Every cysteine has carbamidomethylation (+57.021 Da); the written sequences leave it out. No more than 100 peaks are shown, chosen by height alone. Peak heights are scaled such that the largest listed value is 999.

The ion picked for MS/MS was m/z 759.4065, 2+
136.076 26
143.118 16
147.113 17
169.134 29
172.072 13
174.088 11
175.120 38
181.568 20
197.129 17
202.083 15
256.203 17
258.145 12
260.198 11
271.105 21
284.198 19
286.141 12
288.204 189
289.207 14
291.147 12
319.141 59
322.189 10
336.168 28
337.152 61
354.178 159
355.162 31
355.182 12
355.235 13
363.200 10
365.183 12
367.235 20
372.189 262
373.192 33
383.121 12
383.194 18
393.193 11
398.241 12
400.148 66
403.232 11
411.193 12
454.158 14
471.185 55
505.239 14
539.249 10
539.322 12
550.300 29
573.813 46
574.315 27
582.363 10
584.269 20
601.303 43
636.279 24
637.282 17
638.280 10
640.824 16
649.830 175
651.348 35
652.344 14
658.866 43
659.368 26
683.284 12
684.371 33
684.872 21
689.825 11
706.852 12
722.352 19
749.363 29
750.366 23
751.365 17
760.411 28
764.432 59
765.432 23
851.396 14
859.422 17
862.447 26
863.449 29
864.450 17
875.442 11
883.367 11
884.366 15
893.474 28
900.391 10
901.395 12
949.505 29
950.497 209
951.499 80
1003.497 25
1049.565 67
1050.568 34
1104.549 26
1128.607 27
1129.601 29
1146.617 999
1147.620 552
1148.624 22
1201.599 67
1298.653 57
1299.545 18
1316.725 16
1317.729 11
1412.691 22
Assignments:
| m/z | ion |
|---|---|
| 143.118 | imm(K(ac)) |
| 169.134 | int(PV-CO) |
| 174.088 | a2 |
| 175.120 | y1 |
| 197.129 | int(PV) |
| 202.083 | b2 |
| 258.145 | int(SK[+42.0106]) |
| 286.141 | int(VGE) |
| 288.204 | y2 |
| 289.207 | y2 iso1 |
| 354.178 | b3-H2O |
| 355.162 | b3-NH3 |
| 355.182 | b3-H2O iso1 |
| 367.235 | int(K[+42.0106]PV) |
| 372.189 | b3 |
| 373.192 | b3 iso1 |
| 383.194 | int(PVGE) |
| 403.232 | y3 |
| 550.300 | y4 |
| 573.813 | y10^2+ |
| 574.315 | y10^2+ iso1 |
| 651.348 | y5 |
| 658.866 | y11^2+ |
| 659.368 | y11^2+ iso1 |
| 764.432 | y6 |
| 765.432 | y6 iso1 |
| 893.474 | y7 |
| 950.497 | y8 |
| 951.499 | y8 iso1 |
| 1049.565 | y9 |
| 1050.568 | y9 iso1 |
| 1128.607 | y10-H2O |
| 1129.601 | y10-NH3 |
| 1146.617 | y10 |
| 1147.620 | y10 iso1 |
| 1148.624 | y10 iso2 |
| 1316.725 | y11 |
| 1317.729 | y11 iso1 |
Likeliest peptide: NSK[+42.0106]PVGELTFDLR, probability 0.99
Chemical formula: C67H108N18O22
Theoretical neutral mass: 1516.7886 Da
Matched intensity: 68%
Backbone bonds with an ion: 11 of 12
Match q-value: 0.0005

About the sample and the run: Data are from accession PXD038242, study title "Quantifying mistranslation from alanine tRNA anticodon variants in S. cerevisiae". The sample comes from Saccharomyces cerevisiae. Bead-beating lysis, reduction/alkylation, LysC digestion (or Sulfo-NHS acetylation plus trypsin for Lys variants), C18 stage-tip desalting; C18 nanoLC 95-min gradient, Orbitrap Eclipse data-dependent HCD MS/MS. The sample: material: cells; medium: medium lacking leucine and uracil. Peptides were generated by digestion with trypsin. Spectra from Orbitrap Eclipse, fragmentation method HCD.